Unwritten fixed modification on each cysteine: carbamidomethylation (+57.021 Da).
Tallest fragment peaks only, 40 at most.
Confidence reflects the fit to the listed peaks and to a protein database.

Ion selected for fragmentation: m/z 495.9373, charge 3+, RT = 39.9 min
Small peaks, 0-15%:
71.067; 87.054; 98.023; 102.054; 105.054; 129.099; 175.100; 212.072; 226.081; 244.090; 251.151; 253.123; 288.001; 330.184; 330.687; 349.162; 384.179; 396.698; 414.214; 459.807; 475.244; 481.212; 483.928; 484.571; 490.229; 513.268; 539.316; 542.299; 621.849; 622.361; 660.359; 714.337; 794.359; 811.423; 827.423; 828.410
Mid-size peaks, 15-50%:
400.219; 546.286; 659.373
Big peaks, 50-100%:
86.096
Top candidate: NELKDNIIADNVK, probability 90%
PTMs: none
Molecular formula: C63H108N18O23
Monoisotopic mass: 1484.7835 Da
Bonds covered: 5 of 12
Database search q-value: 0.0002
Measured neutral mass: 1484.790 Da
Stretches of unproven order: N1-E2, L3-N6, D10-K13
Fragment assignments: 86.096: imm. L/I, 87.054: a1, 102.054: imm. E, 226.081: b2-H2O, 244.090: b2, 330.184: y6++, 349.162: b6-NH3++, 414.214: b7++, 475.244: y4, 546.286: y5, 621.849: y11++, 659.373: y6, 714.337: b6, 827.423: b7

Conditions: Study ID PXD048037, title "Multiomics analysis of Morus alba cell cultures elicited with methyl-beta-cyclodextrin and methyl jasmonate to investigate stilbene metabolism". Source organism: Morus alba. Sample details: material: suspension culture cells; extract: total protein, phenol extraction, tryptic digest. Peptides were produced with trypsin as the protease. Fragmentation: CID; instrument: 6550 iFunnel Q-TOF LC/MS.